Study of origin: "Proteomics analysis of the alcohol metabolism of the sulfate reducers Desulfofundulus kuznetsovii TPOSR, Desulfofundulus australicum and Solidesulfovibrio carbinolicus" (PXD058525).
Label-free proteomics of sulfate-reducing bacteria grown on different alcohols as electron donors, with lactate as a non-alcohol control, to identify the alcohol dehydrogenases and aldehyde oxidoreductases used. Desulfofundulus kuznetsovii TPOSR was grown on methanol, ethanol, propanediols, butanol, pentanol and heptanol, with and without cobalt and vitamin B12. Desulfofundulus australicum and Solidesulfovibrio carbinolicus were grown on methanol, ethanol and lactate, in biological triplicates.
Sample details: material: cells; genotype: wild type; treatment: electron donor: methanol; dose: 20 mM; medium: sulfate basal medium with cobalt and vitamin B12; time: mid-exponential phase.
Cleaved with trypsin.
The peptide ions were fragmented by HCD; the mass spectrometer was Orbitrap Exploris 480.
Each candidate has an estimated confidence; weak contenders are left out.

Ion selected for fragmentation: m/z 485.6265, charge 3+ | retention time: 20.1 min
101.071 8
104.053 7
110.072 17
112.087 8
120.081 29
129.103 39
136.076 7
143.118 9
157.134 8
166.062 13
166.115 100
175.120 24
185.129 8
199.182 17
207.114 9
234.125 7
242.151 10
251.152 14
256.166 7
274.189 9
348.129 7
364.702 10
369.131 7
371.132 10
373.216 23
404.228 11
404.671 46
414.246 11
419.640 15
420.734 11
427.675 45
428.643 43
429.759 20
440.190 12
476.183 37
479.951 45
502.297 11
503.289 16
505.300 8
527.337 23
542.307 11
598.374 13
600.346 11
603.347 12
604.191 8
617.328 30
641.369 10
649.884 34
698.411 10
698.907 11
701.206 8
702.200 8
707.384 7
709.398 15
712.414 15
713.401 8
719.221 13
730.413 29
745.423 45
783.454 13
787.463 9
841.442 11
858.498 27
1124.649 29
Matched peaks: 166.115 [y2(2+)], 479.951 [p-NH3(3+)], 649.884 [y12(2+)], 1124.649 [b11], 120.081 [b2-NH3(2+)], 175.120 [y1], 527.337 [b5], 712.414 [y6-NH3], 709.398 [b7-NH3], 783.454 [b8], 598.374 [b6], 414.246 [b4], 542.307 [y4-NH3], 420.734 [y7-NH3(2+)], 600.346 [y11(2+)], 641.369 [y12-NH3(2+)], 112.087 [imm R-NH3], 101.071 [imm Q], 256.166 [internal-AIA]
Leading candidate: RVSAIAQGIIDRR
Confidence: 0.99
Modified residues: none
Theoretical neutral mass: 1453.8477 Da
Precursor mass error: +6.8 ppm
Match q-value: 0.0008
Protein: Uncharacterized protein (C3Y92_20275, A0A4P6HTT8)
Position in protein: 261-273
Measured neutral mass: 1453.858 Da